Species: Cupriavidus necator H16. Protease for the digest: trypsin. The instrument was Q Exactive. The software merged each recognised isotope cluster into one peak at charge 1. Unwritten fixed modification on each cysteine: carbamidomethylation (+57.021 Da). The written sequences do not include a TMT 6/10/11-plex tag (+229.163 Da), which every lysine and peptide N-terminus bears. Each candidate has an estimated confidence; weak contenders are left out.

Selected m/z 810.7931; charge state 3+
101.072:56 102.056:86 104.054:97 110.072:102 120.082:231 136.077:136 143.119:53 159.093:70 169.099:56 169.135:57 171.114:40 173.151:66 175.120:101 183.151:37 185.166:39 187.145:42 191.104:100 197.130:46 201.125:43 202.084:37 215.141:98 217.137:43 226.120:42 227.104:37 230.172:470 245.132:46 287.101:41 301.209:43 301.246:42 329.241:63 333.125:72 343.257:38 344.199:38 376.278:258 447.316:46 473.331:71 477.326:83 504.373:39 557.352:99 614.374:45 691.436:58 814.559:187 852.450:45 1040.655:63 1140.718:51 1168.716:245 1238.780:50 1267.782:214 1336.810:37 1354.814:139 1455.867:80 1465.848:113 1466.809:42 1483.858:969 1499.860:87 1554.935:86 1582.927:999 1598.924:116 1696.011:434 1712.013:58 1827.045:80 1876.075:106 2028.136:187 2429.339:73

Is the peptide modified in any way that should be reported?
Yes. To report: oxidation on M13.

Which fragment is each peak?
[(191.10, "y2 +TA"), (301.21, "b1 +A"), (814.56, "b4 +GVK"), (1040.66, "b6 +PE"), (1168.72, "b7 +Q"), (1267.78, "b8 +V"), (1354.81, "b9 +S"), (1483.86, "b10 +E"), (1582.93, "b11 +V"), (1696.01, "b12 +I"), (2028.14, "b15 +M[+15.9949]GQ"), (1336.81, "b9-H2O"), (1465.85, "b10-H2O"), (1140.72, "a7"), (1455.87, "a10"), (1554.94, "a11"), (187.15, "internal-LT-CO"), (197.13, "internal-LT-H2O"), (215.14, "internal-LT"), (227.10, "internal-PE"), (333.13, "internal-M[+15.9949]GQ"), (101.07, "Imm-Q"), (102.06, "Imm-E"), (104.05, "Imm-M"), (230.17, "intact tag")]

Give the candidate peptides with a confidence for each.
AGVKPEQVSEVIM[+15.9949]GQVLTA
Estimated confidence: confident

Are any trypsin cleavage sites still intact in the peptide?
None present.

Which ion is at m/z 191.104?
m/z 191.104: y2, the last 2 residues (TA), charge 1+.

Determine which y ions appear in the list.
y2.